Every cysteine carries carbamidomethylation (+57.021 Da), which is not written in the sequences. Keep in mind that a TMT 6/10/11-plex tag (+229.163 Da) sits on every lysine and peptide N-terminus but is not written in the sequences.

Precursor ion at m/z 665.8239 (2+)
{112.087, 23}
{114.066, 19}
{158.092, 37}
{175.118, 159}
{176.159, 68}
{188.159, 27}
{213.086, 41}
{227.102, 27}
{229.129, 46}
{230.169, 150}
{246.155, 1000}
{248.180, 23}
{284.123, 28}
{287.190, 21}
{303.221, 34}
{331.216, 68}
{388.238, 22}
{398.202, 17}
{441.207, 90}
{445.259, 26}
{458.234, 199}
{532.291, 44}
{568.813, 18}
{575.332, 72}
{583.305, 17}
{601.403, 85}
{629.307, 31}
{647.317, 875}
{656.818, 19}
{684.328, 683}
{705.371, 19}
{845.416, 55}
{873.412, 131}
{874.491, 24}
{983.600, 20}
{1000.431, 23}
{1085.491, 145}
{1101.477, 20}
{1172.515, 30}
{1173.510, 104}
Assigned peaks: 175.118 = y1 +R; 246.155 = y2 +A; 458.234 = y4 +PD; 684.328 = y6 +PE; 1000.431 = y10; 331.216 = b1 +T; 388.238 = b2 +G; 445.259 = b3 +G; 532.291 = b4 +S; 647.317 = b5 +D; 873.412 = b7 +PE; 1085.491 = b9 +PD; 158.092 = y1-NH3; 229.129 = y2-NH3; 441.207 = y4-NH3; 629.307 = b5-H2O; 303.221 = a1; 845.416 = a7; 656.818 = parent-H2O++; 213.086 = internal-DP; 227.102 = internal-PE; 284.123 = internal-PDA; 112.087 = immonium R-NH3; 230.169 = tag ion
Ranked matches:
* TGGSDPEPDAR (confidence 0.99)
Mods: only the fixed ones
Molecular formula: C51[13C]4H88N15[15N]O22
Precursor error: -2.3 ppm
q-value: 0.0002
Protein: Kazal-like domain-containing protein (NEMVEDRAFT_v1g196727, A7RG72)
Residues: 89-99
Observed mass: 1329.633 Da
Stretches of unproven order: P6-E7, P8-D9

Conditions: The sample under study is from Nematostella vectensis. Sample details: material: decellularized mesoglea (extracellular matrix). Peptides were generated by digestion with trypsin. For these measurements the instrument was Q Exactive.